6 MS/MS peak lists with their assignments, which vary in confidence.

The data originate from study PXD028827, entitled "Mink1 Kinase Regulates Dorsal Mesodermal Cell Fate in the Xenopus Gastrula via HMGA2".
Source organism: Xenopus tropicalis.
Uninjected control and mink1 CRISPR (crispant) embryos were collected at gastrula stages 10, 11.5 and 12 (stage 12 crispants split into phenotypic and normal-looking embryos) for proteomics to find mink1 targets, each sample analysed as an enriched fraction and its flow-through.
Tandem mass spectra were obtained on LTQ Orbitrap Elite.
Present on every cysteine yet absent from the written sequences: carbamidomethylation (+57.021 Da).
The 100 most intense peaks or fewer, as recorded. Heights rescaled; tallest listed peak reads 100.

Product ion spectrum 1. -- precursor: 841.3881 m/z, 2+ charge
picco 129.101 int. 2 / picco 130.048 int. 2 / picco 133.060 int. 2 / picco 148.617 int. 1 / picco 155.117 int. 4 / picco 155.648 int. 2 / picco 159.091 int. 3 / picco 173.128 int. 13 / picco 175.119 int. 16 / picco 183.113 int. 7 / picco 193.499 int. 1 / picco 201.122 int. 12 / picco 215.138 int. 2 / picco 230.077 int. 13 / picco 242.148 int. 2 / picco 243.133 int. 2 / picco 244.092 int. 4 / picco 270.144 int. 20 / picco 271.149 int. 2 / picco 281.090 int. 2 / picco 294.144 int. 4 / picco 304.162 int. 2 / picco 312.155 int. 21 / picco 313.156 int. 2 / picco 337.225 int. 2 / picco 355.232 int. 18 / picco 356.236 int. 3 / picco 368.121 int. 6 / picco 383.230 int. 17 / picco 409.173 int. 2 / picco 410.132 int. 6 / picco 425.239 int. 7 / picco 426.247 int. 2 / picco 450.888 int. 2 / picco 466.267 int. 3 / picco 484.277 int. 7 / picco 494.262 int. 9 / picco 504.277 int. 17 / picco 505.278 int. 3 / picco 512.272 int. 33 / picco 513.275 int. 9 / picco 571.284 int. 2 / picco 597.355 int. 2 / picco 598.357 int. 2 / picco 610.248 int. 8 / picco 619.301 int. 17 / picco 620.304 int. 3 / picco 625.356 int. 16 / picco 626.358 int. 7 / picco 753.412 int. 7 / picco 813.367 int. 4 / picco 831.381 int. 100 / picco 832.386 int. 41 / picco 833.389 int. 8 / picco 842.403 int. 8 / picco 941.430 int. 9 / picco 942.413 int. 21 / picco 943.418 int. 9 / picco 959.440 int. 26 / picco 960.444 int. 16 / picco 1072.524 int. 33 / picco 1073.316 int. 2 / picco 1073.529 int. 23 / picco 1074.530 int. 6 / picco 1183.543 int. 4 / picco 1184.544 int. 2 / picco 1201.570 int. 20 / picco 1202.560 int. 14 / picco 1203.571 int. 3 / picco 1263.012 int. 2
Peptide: SLS[Phospho]LEIQPDDSLER
Reliability: 0.75
Alternatives: S[Phospho]LSLEIQPDDSLER (confidence 0.20)
The site of the modification is ambiguous.
Annotated peaks under the best match:
  173.128 a2
  175.119 y1
  183.113 b2-18
  201.122 b2
  215.138 int. LE-28
  242.148 int. IQ
  243.133 int. LE
  270.144 b3-98
  271.149 b3-98+i
  281.090 int. LS[Phospho]
  304.162 y2
  368.121 b3
  383.230 b4-98
  410.132 int. S[Phospho]LE
  484.277 int. LEIQ
  504.277 y4
  505.278 y4+i
  512.272 b5-98
  513.275 b5-98+i
  610.248 b5
  619.301 y5
  620.304 y5+i
  625.356 b6-98
  626.358 b6-98+i
  753.412 b7-98
  813.367 y7-18
  831.381 y7
  832.386 y7+i
  833.389 y7+2i
  941.430 y8-18
  942.413 y8-17
  943.418 y8-17+i
  959.440 y8
  960.444 y8+i
  1072.524 y9
  1073.529 y9+i
  1074.530 y9+2i
  1201.570 y10
  1202.560 y10+i
  1203.571 y10+2i

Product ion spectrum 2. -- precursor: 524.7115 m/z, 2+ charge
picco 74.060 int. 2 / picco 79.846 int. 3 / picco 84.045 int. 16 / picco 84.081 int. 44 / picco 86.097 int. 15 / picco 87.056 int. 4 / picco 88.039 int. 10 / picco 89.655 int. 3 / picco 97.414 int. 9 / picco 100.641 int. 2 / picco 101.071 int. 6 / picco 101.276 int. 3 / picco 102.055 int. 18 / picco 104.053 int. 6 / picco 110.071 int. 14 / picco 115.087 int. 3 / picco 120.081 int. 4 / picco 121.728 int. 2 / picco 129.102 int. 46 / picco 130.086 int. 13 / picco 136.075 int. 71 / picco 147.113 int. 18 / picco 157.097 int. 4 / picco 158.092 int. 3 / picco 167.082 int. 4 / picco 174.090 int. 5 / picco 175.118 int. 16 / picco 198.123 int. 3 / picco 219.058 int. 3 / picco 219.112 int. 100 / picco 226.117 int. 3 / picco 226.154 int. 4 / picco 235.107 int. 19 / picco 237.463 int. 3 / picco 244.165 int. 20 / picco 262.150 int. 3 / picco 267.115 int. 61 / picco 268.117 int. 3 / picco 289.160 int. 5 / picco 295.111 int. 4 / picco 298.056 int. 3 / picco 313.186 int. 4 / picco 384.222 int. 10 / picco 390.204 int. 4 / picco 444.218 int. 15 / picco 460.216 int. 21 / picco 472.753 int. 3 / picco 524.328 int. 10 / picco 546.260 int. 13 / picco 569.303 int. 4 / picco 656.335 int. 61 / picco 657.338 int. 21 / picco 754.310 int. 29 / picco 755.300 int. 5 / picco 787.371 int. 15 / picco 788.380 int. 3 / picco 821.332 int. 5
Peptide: YMSGQAS[Phospho]PK
Reliability: 0.98
Annotated peaks:
  84.045 imm(Q-17)
  84.081 imm(K-17)
  101.071 imm(Q)
  104.053 imm(M)
  129.102 y1-18
  130.086 y1-17
  136.075 imm(Y)
  147.113 y1
  226.154 y2-18
  244.165 y2
  267.115 a2
  268.117 a2+i
  295.111 b2
  313.186 y3-98
  384.222 y4-98
  569.303 y6-98
  656.335 y7-98
  657.338 y7-98+i
  754.310 y7
  787.371 y8-98
  788.380 y8-98+i

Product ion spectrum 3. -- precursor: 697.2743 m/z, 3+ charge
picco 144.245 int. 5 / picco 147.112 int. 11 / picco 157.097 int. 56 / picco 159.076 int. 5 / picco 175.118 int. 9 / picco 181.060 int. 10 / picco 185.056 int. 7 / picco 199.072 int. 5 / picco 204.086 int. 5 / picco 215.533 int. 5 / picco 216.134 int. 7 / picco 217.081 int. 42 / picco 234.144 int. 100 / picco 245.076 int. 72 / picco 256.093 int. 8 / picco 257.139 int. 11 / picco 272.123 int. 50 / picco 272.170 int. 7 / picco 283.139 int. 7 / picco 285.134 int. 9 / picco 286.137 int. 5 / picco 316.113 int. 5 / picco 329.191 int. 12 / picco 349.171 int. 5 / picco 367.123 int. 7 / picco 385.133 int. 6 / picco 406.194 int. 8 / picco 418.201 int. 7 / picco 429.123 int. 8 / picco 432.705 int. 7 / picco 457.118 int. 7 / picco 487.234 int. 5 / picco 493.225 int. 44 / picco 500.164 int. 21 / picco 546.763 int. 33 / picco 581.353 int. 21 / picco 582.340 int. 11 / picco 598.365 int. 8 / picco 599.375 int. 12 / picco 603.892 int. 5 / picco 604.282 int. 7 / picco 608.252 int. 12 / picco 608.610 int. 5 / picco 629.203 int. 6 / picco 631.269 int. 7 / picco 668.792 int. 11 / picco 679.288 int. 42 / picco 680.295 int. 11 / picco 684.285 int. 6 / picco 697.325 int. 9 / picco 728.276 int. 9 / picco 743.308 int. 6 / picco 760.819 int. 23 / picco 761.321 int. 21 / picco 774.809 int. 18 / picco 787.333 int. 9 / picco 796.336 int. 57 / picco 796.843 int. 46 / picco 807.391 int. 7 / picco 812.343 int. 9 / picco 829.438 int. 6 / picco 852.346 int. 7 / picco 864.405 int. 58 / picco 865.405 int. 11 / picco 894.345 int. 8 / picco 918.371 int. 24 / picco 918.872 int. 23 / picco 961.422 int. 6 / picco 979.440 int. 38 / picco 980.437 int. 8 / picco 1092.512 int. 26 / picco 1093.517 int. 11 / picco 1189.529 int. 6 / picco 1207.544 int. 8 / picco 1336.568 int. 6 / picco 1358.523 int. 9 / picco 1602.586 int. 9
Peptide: GVDEAS[Phospho]DEDLDGKADSGDSK
Reliability: 0.99
Annotated peaks:
  147.112 y1
  157.097 b2
  216.134 y2-18
  217.081 int. DE-28
  234.144 y2
  245.076 int. DE
  272.123 b3
  286.137 int. LDG
  316.113 int. DEA
  349.171 y3
  406.194 y4
  432.705 y9^2
  493.225 y5
  546.763 y11^2
  604.282 y12^2
  608.252 y6
  668.792 y13^2
  679.288 y7
  680.295 y7+i
  760.819 y15-98^2
  761.321 y15-98^2+i
  796.336 y16-98^2
  796.843 y16-98^2+i
  807.391 y8
  864.405 y9
  865.405 y9+i
  918.371 y18-98^2
  918.872 y18-98^2+i
  961.422 y10-18
  979.440 y10
  980.437 y10+i
  1092.512 y11
  1093.517 y11+i
  1189.529 y12-18
  1207.544 y12
  1336.568 y13

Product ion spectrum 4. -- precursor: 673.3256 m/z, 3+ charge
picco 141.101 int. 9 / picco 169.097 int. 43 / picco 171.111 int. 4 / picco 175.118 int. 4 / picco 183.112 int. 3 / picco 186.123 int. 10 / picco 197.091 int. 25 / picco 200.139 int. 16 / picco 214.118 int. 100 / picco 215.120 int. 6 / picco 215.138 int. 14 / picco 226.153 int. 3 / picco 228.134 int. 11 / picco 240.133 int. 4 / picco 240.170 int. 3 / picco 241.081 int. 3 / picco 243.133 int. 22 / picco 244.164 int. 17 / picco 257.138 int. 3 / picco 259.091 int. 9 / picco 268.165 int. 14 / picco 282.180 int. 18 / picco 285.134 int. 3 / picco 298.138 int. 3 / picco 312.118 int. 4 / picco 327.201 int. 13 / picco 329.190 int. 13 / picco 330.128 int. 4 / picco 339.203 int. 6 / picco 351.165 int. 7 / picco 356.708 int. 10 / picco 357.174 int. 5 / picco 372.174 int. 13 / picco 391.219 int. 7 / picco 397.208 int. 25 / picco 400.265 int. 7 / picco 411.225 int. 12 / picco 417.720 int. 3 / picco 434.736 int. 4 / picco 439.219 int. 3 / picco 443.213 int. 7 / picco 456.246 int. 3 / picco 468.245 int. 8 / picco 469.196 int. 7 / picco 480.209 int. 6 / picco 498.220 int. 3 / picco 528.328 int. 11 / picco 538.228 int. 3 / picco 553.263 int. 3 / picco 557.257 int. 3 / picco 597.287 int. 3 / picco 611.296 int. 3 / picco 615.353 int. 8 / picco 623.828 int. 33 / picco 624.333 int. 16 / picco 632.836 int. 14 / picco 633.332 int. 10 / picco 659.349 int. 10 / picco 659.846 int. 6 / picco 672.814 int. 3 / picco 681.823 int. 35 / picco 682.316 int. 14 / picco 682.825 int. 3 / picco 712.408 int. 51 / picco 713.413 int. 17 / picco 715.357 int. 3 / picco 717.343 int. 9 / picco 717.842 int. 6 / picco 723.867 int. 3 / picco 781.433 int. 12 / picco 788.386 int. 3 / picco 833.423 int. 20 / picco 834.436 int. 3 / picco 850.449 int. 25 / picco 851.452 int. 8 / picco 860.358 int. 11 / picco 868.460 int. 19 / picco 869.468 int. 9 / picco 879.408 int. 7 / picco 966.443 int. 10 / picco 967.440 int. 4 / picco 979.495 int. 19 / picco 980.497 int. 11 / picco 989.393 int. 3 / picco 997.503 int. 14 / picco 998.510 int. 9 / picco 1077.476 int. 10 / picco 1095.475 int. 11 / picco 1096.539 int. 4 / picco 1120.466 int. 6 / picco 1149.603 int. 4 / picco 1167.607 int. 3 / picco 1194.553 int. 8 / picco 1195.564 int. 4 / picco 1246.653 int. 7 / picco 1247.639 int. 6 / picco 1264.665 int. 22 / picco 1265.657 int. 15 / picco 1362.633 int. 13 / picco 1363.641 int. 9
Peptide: VNLEEAPAVESS[Phospho]PSGARPK
Reliability: 0.99
Annotated peaks:
  141.101 int. AP-28
  169.097 int. AP
  171.111 int. AV
  186.123 a2
  197.091 b2-17
  200.139 int. NL-28
  214.118 b2
  215.120 b2+i
  215.138 int. LE-28
  226.153 y2-18
  228.134 int. NL
  240.133 int. APA
  241.081 int. EE-18
  243.133 int. LE
  244.164 y2
  259.091 int. EE
  268.165 int. PAV
  298.138 int. EAP
  312.118 int. EEA-18
  327.201 b3
  330.128 int. EEA
  339.203 int. APAV
  356.708 y7^2
  357.174 int. NLE
  372.174 int. LEE
  391.219 y8-98^2
  397.208 int. PAVE
  400.265 y3
  434.736 y9-98^2
  439.219 b4-17
  443.213 int. LEEA
  456.246 b4
  528.328 y5
  615.353 y6
  632.836 y13-98^2
  633.332 y13-98^2+i
  681.823 y13^2
  682.316 y13^2+i
  682.825 y13^2+2i
  712.408 y7
  713.413 y7+i
  717.343 y14^2
  717.842 y14^2+i
  781.433 y8-98
  868.460 y9-98
  869.468 y9-98+i
  879.408 y8
  966.443 y9
  967.440 y9+i
  997.503 y10-98
  998.510 y10-98+i
  1077.476 y10-18
  1095.475 y10
  1167.607 y12-98
  1194.553 y11
  1195.564 y11+i
  1264.665 y13-98
  1265.657 y13-98+i
  1362.633 y13
  1363.641 y13+i

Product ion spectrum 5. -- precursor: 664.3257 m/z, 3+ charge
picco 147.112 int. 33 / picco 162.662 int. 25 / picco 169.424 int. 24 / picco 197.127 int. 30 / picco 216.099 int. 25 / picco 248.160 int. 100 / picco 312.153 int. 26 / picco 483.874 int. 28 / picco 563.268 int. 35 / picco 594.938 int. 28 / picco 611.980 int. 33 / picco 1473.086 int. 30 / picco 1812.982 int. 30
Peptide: none found

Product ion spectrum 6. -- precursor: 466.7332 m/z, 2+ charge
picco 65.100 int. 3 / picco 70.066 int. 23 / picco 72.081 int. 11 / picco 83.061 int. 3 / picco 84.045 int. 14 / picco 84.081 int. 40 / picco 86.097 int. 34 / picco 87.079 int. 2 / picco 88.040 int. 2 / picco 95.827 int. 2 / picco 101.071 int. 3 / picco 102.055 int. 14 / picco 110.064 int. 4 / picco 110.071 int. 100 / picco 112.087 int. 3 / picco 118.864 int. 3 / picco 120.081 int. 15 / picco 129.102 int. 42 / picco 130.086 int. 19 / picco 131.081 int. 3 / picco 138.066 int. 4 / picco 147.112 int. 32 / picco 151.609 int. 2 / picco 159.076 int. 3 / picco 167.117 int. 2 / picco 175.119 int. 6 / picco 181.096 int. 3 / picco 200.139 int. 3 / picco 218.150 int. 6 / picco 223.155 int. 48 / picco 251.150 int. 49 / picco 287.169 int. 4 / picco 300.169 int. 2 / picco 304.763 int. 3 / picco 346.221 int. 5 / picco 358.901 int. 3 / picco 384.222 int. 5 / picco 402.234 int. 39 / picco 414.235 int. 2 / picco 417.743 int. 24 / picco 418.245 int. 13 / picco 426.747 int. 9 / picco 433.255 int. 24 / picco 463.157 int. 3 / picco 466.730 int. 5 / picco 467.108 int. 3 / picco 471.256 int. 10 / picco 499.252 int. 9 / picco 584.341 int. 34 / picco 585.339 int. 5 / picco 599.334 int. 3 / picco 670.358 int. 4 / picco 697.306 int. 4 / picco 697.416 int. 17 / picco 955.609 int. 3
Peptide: HLLS[Phospho]PSAK
Reliability: 0.99
Annotated peaks:
  70.066 imm(P)
  84.081 imm(K-17)
  86.097 imm(L/I)
  110.071 imm(H)
  129.102 y1-18
  130.086 y1-17
  131.081 int. SA-28
  147.112 y1
  159.076 int. SA
  200.139 y2-18
  218.150 y2
  223.155 a2
  251.150 b2
  287.169 y3-18
  346.221 b3-18
  384.222 y4-18
  402.234 y4
  417.743 p-98^2
  418.245 p-98^2+i
  433.255 b4-98
  466.730 p^2
  471.256 y5-98
  584.341 y6-98
  585.339 y6-98+i
  697.306 b6-18
  697.416 y7-98